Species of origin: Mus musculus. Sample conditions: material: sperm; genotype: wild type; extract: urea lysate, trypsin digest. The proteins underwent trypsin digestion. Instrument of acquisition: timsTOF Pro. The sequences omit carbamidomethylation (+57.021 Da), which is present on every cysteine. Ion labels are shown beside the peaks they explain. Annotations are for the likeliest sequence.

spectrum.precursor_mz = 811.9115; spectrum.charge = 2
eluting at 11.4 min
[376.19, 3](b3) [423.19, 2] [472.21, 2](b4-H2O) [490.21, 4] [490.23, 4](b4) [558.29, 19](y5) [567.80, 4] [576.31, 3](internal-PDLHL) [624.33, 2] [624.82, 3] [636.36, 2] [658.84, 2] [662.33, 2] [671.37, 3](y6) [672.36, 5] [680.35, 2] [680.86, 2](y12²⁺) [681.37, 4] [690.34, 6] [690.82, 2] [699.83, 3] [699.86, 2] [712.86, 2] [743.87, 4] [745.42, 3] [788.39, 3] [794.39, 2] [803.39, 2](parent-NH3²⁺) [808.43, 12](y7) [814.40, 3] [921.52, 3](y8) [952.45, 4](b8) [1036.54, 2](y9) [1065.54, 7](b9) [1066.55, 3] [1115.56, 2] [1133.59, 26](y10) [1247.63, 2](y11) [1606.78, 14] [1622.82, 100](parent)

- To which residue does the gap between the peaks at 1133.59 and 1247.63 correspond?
  Taking the difference yields 114.04, in agreement with asparagine (N), residue mass 114.04.

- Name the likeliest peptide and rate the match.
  {"FDLNPDLHLPAENK": "99%"}